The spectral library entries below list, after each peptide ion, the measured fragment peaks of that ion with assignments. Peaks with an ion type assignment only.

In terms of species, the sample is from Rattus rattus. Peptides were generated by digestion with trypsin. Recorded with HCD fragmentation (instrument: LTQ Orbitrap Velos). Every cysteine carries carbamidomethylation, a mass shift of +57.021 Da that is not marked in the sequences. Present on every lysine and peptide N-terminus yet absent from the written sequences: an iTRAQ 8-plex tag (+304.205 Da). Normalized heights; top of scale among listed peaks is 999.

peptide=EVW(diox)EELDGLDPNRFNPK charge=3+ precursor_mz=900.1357
305.209 45 tag ion
348.118 32 W(diox)E internal
368.203 28 PNR internal
406.256 36 a1
434.251 393 b1
451.316 59 y1
505.323 33 a2
533.319 123 b2
548.366 202 y2
580.329 64 y7-NH3(2+)
588.839 999 y7(2+)
629.312 74 PNRFN internal
662.410 24 y3
723.389 25 a3
731.406 177 y10(2+)
751.386 79 b3
809.476 33 y4
852.435 23 a4
880.429 73 b4
1009.470 103 b5
1076.014 46 b15(2+)
1122.547 29 b6
1133.066 24 y16(2+)
1176.673 95 y7
1237.580 89 b7
1522.715 31 b10
Confidence: strong, 90%

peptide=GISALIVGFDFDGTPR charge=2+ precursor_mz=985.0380
112.087 53 Imm-R-NH3
158.092 110 y1-NH3
159.076 34 SA internal
175.119 228 y1
177.102 37 GF-CO internal
205.097 32 GF internal
235.108 63 FD-CO internal
255.145 522 y2-NH3
263.103 82 FD internal
272.174 198 y2
305.209 57 tag ion
320.124 104 GFD internal
362.231 999 b1
385.244 37 ISAL internal
412.230 293 y4-H2O
419.194 52 VGFD internal
430.241 708 y4
447.320 244 a2
475.315 245 b2
534.352 60 a3
544.336 162 b3-H2O
562.347 280 b3
605.390 83 a4
615.372 135 b4-H2O
633.384 327 b4
692.337 192 y6
718.473 66 a5
746.468 258 b5
859.553 63 b6
1011.455 33 y9
Confidence: very strong, 99%